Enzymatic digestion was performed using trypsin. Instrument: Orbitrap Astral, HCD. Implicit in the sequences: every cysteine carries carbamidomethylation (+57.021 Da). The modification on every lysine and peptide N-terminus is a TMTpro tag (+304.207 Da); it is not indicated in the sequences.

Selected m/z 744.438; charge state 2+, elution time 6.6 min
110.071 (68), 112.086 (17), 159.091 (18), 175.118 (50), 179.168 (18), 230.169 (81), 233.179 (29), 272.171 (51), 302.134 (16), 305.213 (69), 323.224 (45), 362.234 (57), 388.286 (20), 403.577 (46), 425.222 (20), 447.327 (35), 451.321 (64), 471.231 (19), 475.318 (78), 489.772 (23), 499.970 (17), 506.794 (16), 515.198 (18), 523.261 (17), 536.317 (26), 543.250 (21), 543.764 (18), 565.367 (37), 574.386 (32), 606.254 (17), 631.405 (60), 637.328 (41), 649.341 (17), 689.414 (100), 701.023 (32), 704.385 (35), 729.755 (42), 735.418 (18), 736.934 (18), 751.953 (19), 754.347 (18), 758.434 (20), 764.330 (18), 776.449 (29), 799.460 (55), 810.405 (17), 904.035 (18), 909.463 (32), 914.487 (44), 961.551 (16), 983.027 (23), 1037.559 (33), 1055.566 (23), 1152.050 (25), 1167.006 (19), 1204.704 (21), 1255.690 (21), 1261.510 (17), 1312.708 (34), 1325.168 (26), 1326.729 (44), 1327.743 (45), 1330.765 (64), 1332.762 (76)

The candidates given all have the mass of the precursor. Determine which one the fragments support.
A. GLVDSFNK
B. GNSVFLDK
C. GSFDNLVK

Option A.

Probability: 99%
Annotation:
ion	m/z
b4	689.414
b2	475.318
intact tag	305.213
y1	451.321
b1	362.234
y4	799.460
y5	914.487
y2	565.367
a2	447.327
b7	1037.559
b3	574.386
b5	776.449
b5-18	758.434
int. VDS	302.134